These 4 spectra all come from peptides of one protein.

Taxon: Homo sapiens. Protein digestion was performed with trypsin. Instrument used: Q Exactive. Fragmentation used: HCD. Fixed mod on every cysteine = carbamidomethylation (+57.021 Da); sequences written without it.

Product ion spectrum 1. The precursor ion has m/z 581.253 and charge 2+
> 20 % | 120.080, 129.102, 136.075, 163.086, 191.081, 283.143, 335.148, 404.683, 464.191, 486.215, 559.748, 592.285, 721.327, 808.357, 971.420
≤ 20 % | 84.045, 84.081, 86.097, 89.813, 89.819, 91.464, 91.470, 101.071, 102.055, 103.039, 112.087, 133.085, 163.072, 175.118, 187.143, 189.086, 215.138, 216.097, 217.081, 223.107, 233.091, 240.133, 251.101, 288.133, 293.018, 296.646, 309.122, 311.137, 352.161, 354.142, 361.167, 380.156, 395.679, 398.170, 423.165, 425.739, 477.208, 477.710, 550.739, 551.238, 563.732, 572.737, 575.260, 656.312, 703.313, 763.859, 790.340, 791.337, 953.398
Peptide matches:
#1 (carb)-FYSEKECR 0.90
Interpreted peaks:
ion	m/z
immonium E-H2O	84.05
immonium K-NH3	84.08
immonium E	102.06
immonium R-NH3	112.09
immonium F	120.08
immonium Y	136.08
a1	163.09
y1	175.12
int. SE-CO	189.09
b1	191.08
int. SE	217.08
int. YS-CO	223.11
int. YS-H2O	233.09
int. YS	251.10
y4-NH3++	288.13
y4++	296.65
y2	335.15
y5-H2O++	352.16
b2	354.14
y5++	361.17
y6-H2O++	395.68
y6++	404.68
b3-H2O	423.17
y3	464.19
y7-H2O++	477.21
y7++	486.22
parent-NH3++	572.74
y4-NH3	575.26
y4	592.29
y5-H2O	703.31
y5	721.33
y6-H2O	790.34
y6-NH3	791.34
y6	808.36
y7	971.42

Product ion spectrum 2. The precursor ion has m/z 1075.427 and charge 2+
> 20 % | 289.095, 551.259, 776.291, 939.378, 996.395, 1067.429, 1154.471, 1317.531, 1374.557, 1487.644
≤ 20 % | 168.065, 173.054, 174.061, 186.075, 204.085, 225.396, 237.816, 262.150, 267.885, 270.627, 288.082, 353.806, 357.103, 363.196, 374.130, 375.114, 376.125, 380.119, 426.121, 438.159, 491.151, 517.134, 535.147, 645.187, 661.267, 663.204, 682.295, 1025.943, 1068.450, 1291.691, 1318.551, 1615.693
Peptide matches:
#1 (carb)-EDSCQLGYSAGPCMGMTSR 0.90
Interpreted peaks:
ion	m/z
b1	173.05
y2	262.15
b2	288.08
int. CQ	289.10
b3-H2O	357.10
y3	363.20
b3	375.11
int. SCQ	376.13
int. DSCQ	491.15
b4-H2O	517.13
b4	535.15
y5	551.26
b5-H2O	645.19
b5	663.20
y6	682.30
b6	776.29
y8	939.38
y9	996.40
y10	1067.43
y11	1154.47
y12	1317.53
y13	1374.56
y14	1487.64
y15	1615.69

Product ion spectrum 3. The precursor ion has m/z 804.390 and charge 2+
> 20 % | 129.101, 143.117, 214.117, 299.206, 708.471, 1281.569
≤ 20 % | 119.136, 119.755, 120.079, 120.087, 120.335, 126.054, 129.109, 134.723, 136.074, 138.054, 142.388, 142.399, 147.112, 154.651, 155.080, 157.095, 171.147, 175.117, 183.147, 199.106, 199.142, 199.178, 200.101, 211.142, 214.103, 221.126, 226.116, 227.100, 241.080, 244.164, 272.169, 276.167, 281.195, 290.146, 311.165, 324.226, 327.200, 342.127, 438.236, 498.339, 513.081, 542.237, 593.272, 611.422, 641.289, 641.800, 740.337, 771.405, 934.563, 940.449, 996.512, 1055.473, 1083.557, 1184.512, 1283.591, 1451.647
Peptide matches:
#1 GVGIPEDSIFTMADR 0.99
Interpreted peaks:
ion	m/z
immonium F	120.08
a2	129.10
b2	157.10
y1	175.12
int. IP-CO	183.15
int. PE-CO	199.11
int. IP	211.14
b3	214.12
int. PE	227.10
y2	290.15
a4	299.21
b4	327.20
int. PED	342.13
y5	593.27
y11++	641.29
y6	740.34
y8	940.45
y9	1055.47
y10	1184.51
y11	1281.57

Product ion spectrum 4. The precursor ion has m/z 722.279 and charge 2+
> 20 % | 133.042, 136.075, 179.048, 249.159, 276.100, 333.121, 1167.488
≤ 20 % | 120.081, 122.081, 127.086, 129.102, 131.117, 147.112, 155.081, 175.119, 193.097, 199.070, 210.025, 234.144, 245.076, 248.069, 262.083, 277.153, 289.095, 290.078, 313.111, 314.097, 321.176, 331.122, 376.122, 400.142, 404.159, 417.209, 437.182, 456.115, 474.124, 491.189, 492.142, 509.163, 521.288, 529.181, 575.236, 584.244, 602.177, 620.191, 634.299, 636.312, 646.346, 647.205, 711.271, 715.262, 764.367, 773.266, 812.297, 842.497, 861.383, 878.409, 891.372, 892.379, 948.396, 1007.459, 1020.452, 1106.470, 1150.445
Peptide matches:
#1 EDSCQLGYSAGPC 0.99
Interpreted peaks:
ion	m/z
int. GP-CO	127.09
immonium C(cam)	133.04
immonium Y	136.08
int. GP	155.08
y1	179.05
b2	245.08
int. SC	248.07
y2	276.10
int. CQ	289.10
b3-H2O	314.10
y3	333.12
y4	404.16
b4-H2O	474.12
y5	491.19
b4	492.14
b5-H2O	602.18
b5	620.19
y7	711.27
b6-H2O	715.26
b7-NH3	773.27
b11-H2O	1150.45

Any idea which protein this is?
Protein AMBP (AMBP, P02760).

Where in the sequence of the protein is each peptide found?
GVGIPEDSIFTMADR (171-185), EDSCQLGYSAGPC (228-240), EDSCQLGYSAGPCMGMTSR (228-246), FYSEKECR (327-334).

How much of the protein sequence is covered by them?
The protein has 352 residues and they cover 42 of them (12%).